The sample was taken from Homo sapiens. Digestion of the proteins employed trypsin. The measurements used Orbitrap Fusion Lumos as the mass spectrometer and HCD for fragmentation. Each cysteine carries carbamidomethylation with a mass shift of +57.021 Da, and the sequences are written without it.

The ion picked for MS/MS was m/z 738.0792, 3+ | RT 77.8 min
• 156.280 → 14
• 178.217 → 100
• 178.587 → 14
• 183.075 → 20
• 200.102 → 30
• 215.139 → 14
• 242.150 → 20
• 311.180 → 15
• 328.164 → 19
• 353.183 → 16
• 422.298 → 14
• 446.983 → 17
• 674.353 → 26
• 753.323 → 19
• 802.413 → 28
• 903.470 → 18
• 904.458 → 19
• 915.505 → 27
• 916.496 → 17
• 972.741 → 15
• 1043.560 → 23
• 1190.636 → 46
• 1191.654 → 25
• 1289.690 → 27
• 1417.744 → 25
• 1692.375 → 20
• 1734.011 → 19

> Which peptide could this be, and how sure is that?
1) AQQLLQLQVFQLQQEK(gg)R (confident, 99%)

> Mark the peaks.
674.353  y4
802.413  y5
915.505  y6
1043.560  y7
1190.636  y8
1289.690  y9
1417.744  y10
200.102  b2
328.164  b3
183.075  b2-NH3
242.150  int. QL

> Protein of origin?
Leucine zipper putative tumor suppressor 2 (LZTS2, Q9BRK4), residues 386 to 402.

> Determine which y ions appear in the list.
y4, y5, y6, y7, y8, y9 and y10.

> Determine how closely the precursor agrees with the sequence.
From the calculated m/z, 738.0781, an error of +1.5 ppm follows.

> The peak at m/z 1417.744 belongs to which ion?
m/z 1417.744 represents y10, namely the last 10 residues (QVFQLQQEKR), charge 1+.